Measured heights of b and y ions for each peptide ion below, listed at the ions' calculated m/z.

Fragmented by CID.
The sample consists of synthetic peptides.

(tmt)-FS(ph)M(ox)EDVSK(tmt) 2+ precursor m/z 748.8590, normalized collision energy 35
376.276 / 0.110 "y_1"
377.239 / 0.080 "b_1"
463.308 / 0.130 "y_2"
544.237 / 0.110 "b_2"
560.743 / 0.030 "y_7^2"
562.376 / 0.560 "y_3"
677.403 / 0.390 "y_4"
691.272 / 1.000 "b_3"
806.446 / 0.070 "y_5"
820.315 / 0.110 "b_4"
935.342 / 0.260 "b_5"
953.481 / 0.240 "y_6"
1034.410 / 0.070 "b_6"
1120.479 / 0.020 "y_7"
1121.442 / 0.020 "b_7"

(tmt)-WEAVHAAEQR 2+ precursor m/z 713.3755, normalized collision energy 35
303.178 / 0.740 "y_2"
416.250 / 0.280 "b_1"
426.732 / 0.280 "b_5^2"
432.220 / 0.050 "y_3"
462.250 / 0.240 "b_6^2"
497.769 / 0.220 "b_7^2"
503.257 / 0.130 "y_4"
505.754 / 0.020 "y_9^2"
545.292 / 0.800 "b_2"
562.290 / 0.330 "b_8^2"
574.294 / 0.300 "y_5"
616.329 / 1.000 "b_3"
626.320 / 0.270 "b_9^2"
715.398 / 0.240 "b_4"
810.422 / 0.300 "y_7"
852.457 / 0.500 "b_5"
881.459 / 0.750 "y_8"
923.494 / 0.350 "b_6"
994.531 / 0.290 "b_7"
1010.501 / 0.650 "y_9"
1123.573 / 0.770 "b_8"
1251.632 / 0.190 "b_9"

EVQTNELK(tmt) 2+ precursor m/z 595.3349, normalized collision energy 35
229.118 / 0.020 "b_2"
357.177 / 0.100 "b_3"
376.276 / 1.000 "y_1"
417.250 / 0.030 "y_5^2"
458.225 / 0.070 "b_4"
481.279 / 0.590 "y_6^2"
489.360 / 0.760 "y_2"
530.814 / 0.030 "y_7^2"
572.267 / 0.140 "b_5"
618.402 / 0.370 "y_3"
701.310 / 0.180 "b_6"
732.445 / 0.250 "y_4"
814.394 / 0.170 "b_7"
833.493 / 0.320 "y_5"
961.552 / 0.050 "y_6"